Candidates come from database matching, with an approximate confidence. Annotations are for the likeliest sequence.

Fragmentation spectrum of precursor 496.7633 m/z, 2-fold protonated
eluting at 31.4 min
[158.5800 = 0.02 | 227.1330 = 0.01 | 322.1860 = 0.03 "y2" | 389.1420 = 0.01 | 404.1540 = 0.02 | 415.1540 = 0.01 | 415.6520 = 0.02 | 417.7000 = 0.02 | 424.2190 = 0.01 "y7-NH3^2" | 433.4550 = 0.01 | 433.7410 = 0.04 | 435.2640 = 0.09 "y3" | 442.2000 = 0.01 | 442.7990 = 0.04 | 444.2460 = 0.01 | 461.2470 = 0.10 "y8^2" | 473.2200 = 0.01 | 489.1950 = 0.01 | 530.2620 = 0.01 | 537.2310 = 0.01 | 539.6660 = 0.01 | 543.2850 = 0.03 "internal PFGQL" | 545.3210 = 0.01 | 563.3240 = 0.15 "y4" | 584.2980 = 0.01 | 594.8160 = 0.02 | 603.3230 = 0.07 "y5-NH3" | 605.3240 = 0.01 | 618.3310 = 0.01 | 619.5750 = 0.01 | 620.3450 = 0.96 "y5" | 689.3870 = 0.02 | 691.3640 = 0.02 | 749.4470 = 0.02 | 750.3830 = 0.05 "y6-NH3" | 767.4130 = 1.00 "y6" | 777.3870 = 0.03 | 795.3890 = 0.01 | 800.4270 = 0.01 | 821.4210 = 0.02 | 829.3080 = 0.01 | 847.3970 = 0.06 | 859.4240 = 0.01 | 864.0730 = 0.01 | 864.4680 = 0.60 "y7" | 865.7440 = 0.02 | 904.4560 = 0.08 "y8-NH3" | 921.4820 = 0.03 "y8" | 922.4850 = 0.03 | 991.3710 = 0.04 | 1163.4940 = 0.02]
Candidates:
  AGPFGQLFR	99%
Monoisotopic mass: 991.5240 Da
Precursor mass error: -12.0 ppm
Species: Periconia digitata

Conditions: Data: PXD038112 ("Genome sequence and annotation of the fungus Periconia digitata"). The analysed material came from Periconia digitata. The sample: strain: Y3 (CNCM I-4278); material: mycelium. Digestion: trypsin. Measurements were performed with timsTOF Pro as the instrument.